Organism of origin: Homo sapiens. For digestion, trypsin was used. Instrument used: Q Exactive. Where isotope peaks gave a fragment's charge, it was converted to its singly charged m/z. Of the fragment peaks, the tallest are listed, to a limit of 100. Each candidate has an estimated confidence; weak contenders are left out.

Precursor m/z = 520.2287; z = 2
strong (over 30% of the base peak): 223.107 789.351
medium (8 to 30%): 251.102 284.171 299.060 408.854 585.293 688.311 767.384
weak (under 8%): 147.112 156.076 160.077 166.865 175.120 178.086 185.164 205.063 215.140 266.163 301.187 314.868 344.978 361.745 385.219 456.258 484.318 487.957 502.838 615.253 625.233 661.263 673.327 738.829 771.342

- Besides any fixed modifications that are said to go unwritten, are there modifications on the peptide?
  No modifications to list.

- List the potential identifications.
  SYTCEATHK
Reliability: 99%

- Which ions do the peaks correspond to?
  a2 223.107
y7 789.351
y6 688.311
y2 284.171
b2 251.102
y5 585.293
y7-H2O 771.342
y4 456.258
y3 385.219
y2-H2O 266.163
y1 147.112
internal TC 205.063

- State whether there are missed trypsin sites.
  Zero missed sites.

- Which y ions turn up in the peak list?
  y1, y2, y3, y4, y5, y6 and y7.